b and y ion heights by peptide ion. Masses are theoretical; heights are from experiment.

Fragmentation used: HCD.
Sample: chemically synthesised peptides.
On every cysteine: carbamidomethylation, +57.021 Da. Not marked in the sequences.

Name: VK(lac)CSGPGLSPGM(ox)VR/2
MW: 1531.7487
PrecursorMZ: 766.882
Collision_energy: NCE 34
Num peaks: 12
175.119 100 y1
274.187 3 y2
300.192 63 b2
460.222 2 b3
465.247 4 y9²⁺
575.297 41 y5
662.329 45 y6
775.413 6 y7
832.435 5 y8
929.487 44 y9
986.509 30 y10
1073.541 42 y11

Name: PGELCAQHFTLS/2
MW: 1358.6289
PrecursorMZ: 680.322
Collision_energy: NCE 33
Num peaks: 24
106.050 1 y1
110.071 44 H immonium
155.081 54 b2
219.134 18 y2
284.124 100 b3
320.182 3 y3
397.208 36 b4
447.200 96 b8²⁺
520.735 35 b9²⁺
557.239 12 b5
571.258 40 b10²⁺
604.309 22 y5
627.800 5 b11²⁺
628.276 9 b6
732.367 2 y6
756.334 53 b7
803.405 6 y7
893.393 54 b8
963.435 15 y8
1040.462 13 b9
1076.519 10 y9
1141.510 8 b10
1205.562 6 y10
1262.583 21 y11

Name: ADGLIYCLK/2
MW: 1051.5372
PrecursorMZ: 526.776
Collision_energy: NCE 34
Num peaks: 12
147.113 23 y1
187.071 43 b2
244.093 64 b3
260.197 33 y2
348.691 2 y5²⁺
357.177 12 b4
420.228 55 y3
583.291 100 y4
696.375 94 y5
809.459 6 y6
866.480 34 y7
981.507 8 y8

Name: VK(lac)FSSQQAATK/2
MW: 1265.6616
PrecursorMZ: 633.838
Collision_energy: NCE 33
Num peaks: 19
147.113 5 y1
248.160 8 y2
300.192 47 b2
319.198 8 y3
375.195 1 b6²⁺
390.235 12 y4
439.224 1 b7²⁺
447.260 7 b3
518.293 7 y5
534.292 1 b4
584.304 6 y10²⁺
621.324 1 b5
646.352 3 y6
733.384 14 y7
749.383 1 b6
820.416 46 y8
948.479 5 b8
967.484 100 y9
1167.600 5 y10